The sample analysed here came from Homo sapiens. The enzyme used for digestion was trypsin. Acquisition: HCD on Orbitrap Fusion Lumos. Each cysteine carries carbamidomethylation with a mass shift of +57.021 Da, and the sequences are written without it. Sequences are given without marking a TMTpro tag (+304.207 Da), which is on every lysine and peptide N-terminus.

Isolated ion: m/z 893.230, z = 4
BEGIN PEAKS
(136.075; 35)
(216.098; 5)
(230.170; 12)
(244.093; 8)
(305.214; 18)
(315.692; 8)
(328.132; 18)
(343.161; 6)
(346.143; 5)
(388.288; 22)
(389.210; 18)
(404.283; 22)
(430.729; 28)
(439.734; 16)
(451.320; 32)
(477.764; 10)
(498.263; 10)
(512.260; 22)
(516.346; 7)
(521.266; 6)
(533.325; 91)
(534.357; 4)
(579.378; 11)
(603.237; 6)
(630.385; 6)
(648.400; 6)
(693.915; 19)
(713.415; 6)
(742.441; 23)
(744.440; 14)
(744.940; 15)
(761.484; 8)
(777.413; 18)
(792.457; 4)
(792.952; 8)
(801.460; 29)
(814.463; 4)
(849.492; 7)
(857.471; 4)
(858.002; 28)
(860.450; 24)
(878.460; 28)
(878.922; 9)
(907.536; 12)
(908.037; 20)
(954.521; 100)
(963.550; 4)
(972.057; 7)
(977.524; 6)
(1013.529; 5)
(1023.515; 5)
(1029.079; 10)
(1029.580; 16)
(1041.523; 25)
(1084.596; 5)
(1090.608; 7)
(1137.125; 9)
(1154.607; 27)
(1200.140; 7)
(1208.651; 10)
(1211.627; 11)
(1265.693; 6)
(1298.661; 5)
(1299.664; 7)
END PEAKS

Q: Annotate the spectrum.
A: 136.075 = immonium Y, 216.098 = int. SQ, 244.093 = int. NE, 305.214 = intact tag, 328.132 = int. PM[Oxidation]T-H2O, 343.161 = int. NEV, 346.143 = int. PM[Oxidation]T, 404.283 = b1, 451.320 = y1, 477.764 = y5(2+), 516.346 = int. TK-H2O, 533.325 = b2, 534.357 = int. TK, 579.378 = y2, 630.385 = int. NTK-H2O, 648.400 = int. NTK, 693.915 = y6(2+), 713.415 = b4-CH4SO, 742.441 = y3, 744.440 = y7(2+), 744.940 = y7(2+) M+1, 761.484 = int. LNTK, 777.413 = b4, 792.457 = y8-H2O(2+), 792.952 = y8-NH3(2+), 801.460 = y8(2+), 814.463 = b5-CH4SO, 849.492 = y9-NH3(2+), 857.471 = y4, 858.002 = y9(2+), 860.450 = b5-H2O, 878.460 = b5, 907.536 = y10(2+), 908.037 = y10(2+) M+1, 954.521 = y5, 963.550 = y11-NH3(2+), 972.057 = y11(2+), 977.524 = b6-CH4SO, 1013.529 = a6, 1023.515 = b6-H2O, 1029.079 = y12(2+), 1029.580 = y12(2+) M+1, 1041.523 = b6, 1084.596 = y13-NH3(2+), 1090.608 = b7-CH4SO, 1154.607 = b7, 1200.140 = y16-NH3(2+), 1208.651 = y16(2+), 1211.627 = b8, 1298.661 = b9, 1299.664 = b9 M+1

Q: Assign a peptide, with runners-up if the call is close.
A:
1. VEPM[Oxidation]TYLGSSQNEVLNTKPDYQK (99%)

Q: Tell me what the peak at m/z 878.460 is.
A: The peak at m/z 878.460 is assigned to b5, which represents the first 5 residues (VEPMT), charge 1+.

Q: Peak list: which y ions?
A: y1, y2, y3, y4, y5, y6, y7, y8, y9, y10, y11, y12 and y16.

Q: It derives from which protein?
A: Kinetochore-associated protein DSN1 homolog (DSN1, Q9H410), residues 254 to 276.